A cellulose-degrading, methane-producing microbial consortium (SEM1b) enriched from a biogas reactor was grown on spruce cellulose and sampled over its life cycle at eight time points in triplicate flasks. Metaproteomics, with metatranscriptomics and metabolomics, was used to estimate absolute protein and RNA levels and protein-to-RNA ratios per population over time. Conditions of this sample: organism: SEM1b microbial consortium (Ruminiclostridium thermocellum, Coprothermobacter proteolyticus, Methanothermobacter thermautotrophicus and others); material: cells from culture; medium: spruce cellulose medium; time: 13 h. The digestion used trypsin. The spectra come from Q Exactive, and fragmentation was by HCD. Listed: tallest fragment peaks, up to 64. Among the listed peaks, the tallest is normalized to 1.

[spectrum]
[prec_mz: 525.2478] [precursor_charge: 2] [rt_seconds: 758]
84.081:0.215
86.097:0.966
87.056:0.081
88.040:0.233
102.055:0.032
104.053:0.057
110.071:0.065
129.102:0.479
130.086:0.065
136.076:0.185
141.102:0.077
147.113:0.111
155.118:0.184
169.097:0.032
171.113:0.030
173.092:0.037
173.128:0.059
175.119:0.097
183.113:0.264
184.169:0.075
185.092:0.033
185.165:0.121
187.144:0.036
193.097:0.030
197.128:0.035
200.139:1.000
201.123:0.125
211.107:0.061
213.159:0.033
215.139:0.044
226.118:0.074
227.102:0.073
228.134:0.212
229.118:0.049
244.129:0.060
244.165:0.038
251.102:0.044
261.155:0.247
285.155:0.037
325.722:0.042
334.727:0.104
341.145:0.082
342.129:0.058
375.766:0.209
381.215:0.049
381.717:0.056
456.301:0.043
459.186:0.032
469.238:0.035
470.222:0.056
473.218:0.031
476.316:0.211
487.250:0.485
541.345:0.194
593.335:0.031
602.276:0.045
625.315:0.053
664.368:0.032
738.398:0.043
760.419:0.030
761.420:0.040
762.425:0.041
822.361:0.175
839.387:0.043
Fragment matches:
- K-17 immonium, 84.081
- L/I immonium, 86.097
- a1, 87.056
- D immonium, 88.040
- E immonium, 102.055
- y1-18, 129.102
- y1-17, 130.086
- Y immonium, 136.076
- y1, 147.113
- internal-LG, 171.113
- a2, 200.139
- b2-17, 211.107
- internal-PE, 227.102
- b2, 228.134
- y4^2+, 244.129
- y2, 261.155
- b3, 285.155
- internal-PEN, 341.145
- internal-DPE, 342.129
- y4-18, 469.238
- y4-17, 470.222
- y4, 487.250
- y5, 602.276
- y7, 822.361
Candidate: NLGYDPENK (0.99)
Chemical formula: C45H68N12O17
Calculated monoisotopic mass: 1048.4825 Da
Precursor error: -1.4 ppm
Explained intensity: 63%
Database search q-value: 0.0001
Organism: Acetivibrio thermocellus
Precursor neutral mass: 1048.481 Da
Order not fixed by the main ion series: N1-L2, P6-E7